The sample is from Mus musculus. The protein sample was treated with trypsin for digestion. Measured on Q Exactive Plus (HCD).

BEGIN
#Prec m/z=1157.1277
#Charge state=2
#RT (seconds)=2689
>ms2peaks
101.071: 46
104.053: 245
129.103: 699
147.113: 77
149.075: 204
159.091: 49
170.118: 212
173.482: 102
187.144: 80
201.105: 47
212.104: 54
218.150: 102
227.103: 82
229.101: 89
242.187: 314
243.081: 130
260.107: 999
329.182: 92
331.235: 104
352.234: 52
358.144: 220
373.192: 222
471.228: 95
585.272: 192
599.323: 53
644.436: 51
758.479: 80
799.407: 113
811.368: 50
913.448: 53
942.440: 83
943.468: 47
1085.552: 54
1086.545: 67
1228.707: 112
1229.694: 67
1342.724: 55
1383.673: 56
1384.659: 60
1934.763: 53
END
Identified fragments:
y1 +K	147.11
y2 +A	218.15
y3 +L	331.24
y5 +K[+86.0368]V	644.44
y6 +N	758.48
y10	1228.71
b2 +MQ	260.11
b3 +L	373.19
b9	1085.55
y1-H2O	129.10
b2-NH3	243.08
PM-CO internal	201.11
NP internal	212.10
PE internal	227.10
PM internal	229.10
LK internal	242.19
NK[+86.0368] internal	329.18
PME internal	358.14
PMEI internal	471.23
PMEIN internal	585.27
PEMLNK[+86.0368] internal	799.41
imm(Q)	101.07
imm(M)	104.05
Putative peptide: MQLKPMEINPEMLNK[+86.0368]VLAK
Match probability: 0.80
Lower-ranked matches: something unlisted, 0.20
Precursor neutral mass: 2312.241 Da